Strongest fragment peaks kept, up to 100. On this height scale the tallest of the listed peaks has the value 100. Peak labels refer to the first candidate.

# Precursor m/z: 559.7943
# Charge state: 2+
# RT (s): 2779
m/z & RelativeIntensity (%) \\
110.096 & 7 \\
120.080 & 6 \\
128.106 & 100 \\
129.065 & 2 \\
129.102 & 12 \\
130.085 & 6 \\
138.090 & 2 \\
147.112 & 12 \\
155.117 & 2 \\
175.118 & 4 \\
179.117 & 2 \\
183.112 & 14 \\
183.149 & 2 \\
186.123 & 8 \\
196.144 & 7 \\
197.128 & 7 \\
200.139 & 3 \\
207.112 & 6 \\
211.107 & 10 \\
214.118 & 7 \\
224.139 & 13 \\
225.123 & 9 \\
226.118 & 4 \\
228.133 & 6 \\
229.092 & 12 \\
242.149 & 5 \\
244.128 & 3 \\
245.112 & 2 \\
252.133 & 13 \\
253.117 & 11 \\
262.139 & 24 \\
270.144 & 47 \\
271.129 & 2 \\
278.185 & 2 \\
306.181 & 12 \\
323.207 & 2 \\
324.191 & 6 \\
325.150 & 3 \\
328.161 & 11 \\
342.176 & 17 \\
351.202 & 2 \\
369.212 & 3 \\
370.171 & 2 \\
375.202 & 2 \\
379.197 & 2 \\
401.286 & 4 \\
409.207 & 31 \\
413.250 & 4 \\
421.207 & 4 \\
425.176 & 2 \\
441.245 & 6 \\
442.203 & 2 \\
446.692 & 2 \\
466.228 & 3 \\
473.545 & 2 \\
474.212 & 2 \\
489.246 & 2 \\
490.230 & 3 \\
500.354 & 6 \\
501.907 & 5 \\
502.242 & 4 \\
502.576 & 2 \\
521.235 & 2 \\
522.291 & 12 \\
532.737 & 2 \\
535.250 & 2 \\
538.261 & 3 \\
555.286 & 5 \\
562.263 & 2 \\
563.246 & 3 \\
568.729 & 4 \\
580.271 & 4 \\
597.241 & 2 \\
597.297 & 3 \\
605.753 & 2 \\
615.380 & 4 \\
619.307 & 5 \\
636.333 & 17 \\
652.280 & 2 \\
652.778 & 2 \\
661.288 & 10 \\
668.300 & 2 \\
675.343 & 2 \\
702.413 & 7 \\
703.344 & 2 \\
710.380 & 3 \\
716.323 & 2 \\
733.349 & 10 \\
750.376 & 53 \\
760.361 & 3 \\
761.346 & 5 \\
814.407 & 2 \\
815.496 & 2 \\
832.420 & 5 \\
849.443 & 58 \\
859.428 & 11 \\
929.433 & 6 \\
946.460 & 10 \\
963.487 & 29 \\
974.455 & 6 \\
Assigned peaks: a1 at 128.106, y7 at 849.443, y6 at 750.376, b2 at 270.144, y3 at 409.207, y8 at 963.487, y2 at 262.139, y5 at 636.333, NNL internal at 342.176, b2-H2O at 252.133, y1 at 147.112, NN internal at 229.092, y4 at 522.291, y1-H2O at 129.102, NVN internal at 328.161, b2-NH3 at 253.117, y8-NH3 at 946.460, y6-NH3 at 733.349, NV-CO internal at 186.123, NV internal at 214.118, y1-NH3 at 130.085, imm. F at 120.080, VNNL internal at 441.245, NL internal at 228.133, y7-NH3 at 832.420, a2 at 242.149, y5-NH3 at 619.307, b5-NH3 at 580.271, b4-NH3 at 466.228, NLFD internal at 490.230, NL-CO internal at 200.139, b6 at 710.380, b5 at 597.297, y2-H2O at 244.128, b3 at 369.212, NVNN internal at 442.203, NNLF internal at 489.246, NLF internal at 375.202, y2-NH3 at 245.112, b3-H2O at 351.202
Putative IDs:
1) [Acetyl]-LNVNNLFDK: low
Neutral mass: 1117.574 Da

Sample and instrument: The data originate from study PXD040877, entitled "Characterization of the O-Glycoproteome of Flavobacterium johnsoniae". Material from Flavobacterium johnsoniae UW101 was analysed. Experimental condition: strain: UW101; extract: SDS-PAGE gel bands, trypsin digest. Protein digestion was performed with trypsin. Instrument of acquisition: Orbitrap Fusion Lumos.